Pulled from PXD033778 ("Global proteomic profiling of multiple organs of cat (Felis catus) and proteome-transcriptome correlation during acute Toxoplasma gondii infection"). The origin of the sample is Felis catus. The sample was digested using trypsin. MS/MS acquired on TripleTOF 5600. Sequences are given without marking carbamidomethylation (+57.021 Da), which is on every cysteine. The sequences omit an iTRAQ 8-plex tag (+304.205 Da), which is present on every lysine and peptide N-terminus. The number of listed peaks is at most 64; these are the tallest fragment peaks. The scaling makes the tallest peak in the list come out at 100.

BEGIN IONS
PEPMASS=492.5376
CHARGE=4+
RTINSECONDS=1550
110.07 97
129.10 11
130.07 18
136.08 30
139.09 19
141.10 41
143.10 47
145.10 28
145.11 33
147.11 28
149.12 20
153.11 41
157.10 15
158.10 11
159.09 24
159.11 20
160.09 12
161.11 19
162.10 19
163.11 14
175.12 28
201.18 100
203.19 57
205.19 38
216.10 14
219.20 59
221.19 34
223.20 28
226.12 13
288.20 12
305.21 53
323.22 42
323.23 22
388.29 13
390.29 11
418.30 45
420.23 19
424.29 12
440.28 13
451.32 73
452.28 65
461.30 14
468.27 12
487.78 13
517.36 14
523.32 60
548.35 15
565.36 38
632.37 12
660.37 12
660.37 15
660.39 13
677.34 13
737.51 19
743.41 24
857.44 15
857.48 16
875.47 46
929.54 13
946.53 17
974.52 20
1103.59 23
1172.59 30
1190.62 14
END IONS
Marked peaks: 110.07 = immonium H, 451.32 = y1, 452.28 = b1, 523.32 = b2, 305.21 = whole tag, 875.47 = b5, 565.36 = y2, 1172.59 = b8-18, 743.41 = b4-18, 1103.59 = b7, 974.52 = b6, 946.53 = a6, 857.44 = b5-18, 660.37 = b3, 1190.62 = b8, 632.37 = a3, 424.29 = a1
Peptide call: FAHTNVESLVNK
Confidence in the match: very likely
Competing matches: none
PTMs: only the fixed ones | Elemental formula: C74[13C]14H143N23[15N]2O25 | Theoretical neutral mass: 1966.1097 Da | Cleavages seen: 9 of 11 | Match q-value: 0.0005 | Organism: Felis catus | Measured neutral mass: 1966.121 Da | Residues whose order the peaks leave open: T4-N5, L9-V10